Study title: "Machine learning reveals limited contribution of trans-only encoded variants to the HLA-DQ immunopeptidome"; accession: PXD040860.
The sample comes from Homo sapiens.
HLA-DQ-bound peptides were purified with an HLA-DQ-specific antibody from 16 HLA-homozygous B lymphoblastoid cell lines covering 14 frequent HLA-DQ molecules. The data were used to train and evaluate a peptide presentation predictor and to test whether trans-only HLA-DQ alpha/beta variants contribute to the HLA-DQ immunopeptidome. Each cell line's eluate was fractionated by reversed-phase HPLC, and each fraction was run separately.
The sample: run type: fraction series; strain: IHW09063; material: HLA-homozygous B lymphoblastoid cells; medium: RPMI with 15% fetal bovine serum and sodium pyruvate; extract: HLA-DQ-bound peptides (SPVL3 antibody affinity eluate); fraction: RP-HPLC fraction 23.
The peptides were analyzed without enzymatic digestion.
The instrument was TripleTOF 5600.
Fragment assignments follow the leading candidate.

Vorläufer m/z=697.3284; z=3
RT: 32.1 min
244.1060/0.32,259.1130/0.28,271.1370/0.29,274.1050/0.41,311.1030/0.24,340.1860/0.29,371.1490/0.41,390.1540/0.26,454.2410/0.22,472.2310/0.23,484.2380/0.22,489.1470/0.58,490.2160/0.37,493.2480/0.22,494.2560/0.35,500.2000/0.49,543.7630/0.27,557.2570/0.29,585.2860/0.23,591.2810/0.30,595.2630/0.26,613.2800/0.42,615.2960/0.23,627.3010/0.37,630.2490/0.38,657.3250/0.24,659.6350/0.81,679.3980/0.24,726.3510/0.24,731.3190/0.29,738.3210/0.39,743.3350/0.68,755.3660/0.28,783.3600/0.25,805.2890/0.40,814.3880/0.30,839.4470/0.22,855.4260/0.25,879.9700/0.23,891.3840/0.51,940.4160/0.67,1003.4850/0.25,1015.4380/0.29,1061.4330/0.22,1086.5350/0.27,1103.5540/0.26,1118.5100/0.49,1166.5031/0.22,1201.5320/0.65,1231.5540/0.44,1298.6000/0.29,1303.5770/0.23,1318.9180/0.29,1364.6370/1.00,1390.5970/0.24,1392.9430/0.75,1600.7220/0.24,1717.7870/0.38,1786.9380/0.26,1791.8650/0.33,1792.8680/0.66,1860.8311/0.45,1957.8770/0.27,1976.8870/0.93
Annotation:
490.22	y4
627.30	y5 +H
855.43	y7 +VE
1086.54	y9 +CK
543.76	y9++
1201.53	y10 +D
1364.64	y11 +Y
940.42	y16++
1976.89	y17 +P
659.64	y17+++
484.24	b5
613.28	b6 +E
726.35	b7 +I
1600.72	b14
472.23	y4-H2O
738.32	y6-H2O
595.26	b6-H2O
585.29	a6
274.11	int SAD
494.26	int HWGL
500.20	int PSADE
Peptide call: LPSADEIYDCKVEHWGLD - 99%
Molecular formula: C93H136N22O31S
Precursor mass error: +8.2 ppm
Share of listed intensity explained: 39%
Protein's organism: Homo sapiens
Precursor neutral mass: 2088.963 Da
Residues whose order the peaks leave open: S3-D5, C10-K11, V12-E13, W15-D18